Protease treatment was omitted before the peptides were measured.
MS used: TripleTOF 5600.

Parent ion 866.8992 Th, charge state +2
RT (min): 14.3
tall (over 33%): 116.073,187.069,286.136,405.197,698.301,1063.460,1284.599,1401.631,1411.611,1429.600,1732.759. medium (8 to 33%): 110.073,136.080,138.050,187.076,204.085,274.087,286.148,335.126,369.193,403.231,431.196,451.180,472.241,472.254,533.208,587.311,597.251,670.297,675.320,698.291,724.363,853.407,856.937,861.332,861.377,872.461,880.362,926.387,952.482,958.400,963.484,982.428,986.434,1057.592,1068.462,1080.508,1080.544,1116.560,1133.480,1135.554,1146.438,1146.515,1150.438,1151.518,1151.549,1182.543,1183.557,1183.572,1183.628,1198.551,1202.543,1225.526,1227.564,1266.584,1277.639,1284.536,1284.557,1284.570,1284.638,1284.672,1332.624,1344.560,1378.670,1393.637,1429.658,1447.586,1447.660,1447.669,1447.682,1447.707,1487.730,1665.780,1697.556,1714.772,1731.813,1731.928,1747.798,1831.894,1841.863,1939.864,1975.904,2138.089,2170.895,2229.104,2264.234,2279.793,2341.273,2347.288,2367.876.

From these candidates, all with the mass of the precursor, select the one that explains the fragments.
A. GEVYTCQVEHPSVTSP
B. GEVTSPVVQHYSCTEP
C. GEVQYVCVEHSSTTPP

Best fit: A
Matched b and y ions per candidate: 15 for A, 6 for B and 4 for C.

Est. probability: 99%
Peak identities:
H immonium 110.073
y1 116.073
b2 187.069
b3 286.136
y4 403.231
b4-H2O 431.196
y5-H2O 472.241
y6 587.311
y7 724.363
y8 853.407
b8 880.362
y9 952.482
y10 1080.544
b10 1146.515
y11 1183.557
b11-H2O 1225.526
y12-H2O 1266.584
y12 1284.599
b13-H2O 1411.611
b13 1429.658
y13 1447.660